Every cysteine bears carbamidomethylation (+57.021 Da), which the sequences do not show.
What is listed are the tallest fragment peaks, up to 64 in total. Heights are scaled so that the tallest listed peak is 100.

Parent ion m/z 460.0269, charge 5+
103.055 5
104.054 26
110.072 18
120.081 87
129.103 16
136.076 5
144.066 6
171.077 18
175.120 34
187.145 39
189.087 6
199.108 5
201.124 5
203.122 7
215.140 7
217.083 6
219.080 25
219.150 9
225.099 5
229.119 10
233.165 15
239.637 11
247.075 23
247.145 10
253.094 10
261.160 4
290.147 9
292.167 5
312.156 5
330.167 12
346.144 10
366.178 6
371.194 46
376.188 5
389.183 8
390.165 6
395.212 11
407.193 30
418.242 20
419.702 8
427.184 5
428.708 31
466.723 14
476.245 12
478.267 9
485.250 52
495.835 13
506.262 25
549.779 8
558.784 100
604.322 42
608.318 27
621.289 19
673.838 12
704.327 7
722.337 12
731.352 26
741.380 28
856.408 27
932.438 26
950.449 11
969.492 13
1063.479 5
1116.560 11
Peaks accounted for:
558.784 → y8^2
120.081 → imm F
485.250 → y7^2
371.194 → y5^2
604.322 → y4
187.145 → int. TL-CO
175.120 → y1
428.708 → y6^2
407.193 → b3
741.380 → y5
856.408 → y6
608.318 → y9^2
932.438 → b8-H2O
731.352 → y11^2
104.054 → imm M
219.080 → int. DM-CO
506.262 → b4
247.075 → int. DM
418.242 → y3
621.289 → b5
110.072 → imm H
233.165 → int. FL-CO
466.723 → b8-H2O^2
969.492 → y7
673.838 → y10^2
722.337 → b6
330.167 → int. DTL
476.245 → y7-H2O^2
950.449 → b8
1116.560 → y8
346.144 → int. DMV
229.119 → int. LD
253.094 → int. DH
247.145 → int. VF
290.147 → y2
478.267 → a4
219.150 → int. VF-CO
549.779 → y8-H2O^2
389.183 → b3-H2O
419.702 → y6-H2O^2
704.327 → b6-H2O
215.140 → int. TL
189.087 → int. DT-CO
366.178 → int. LDH
217.083 → int. DT
390.165 → b3-NH3
1063.479 → b9-H2O
201.124 → int. LD-CO
136.076 → imm Y
376.188 → int. FLD
312.156 → int. DTL-H2O
225.099 → int. DH-CO
292.167 → b2
261.160 → int. FL
Possible identities:
#1 KYDVDTLDMVFLDHWKDR (prob. 99%)
Elemental formula: C104H154N26O31S
Monoisotopic mass: 2295.0994 Da
Intensity explained: 91%
Cleavages seen: 16 of 17
Species: Homo sapiens
Observed mass: 2295.098 Da
Order taken from the database: K1-Y2

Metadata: Species of origin: Homo sapiens. Recorded for this sample: material: bladder tissue; method: LC-MS/MS, Q Exactive HF. Proteins were digested with trypsin. Frag. method: HCD.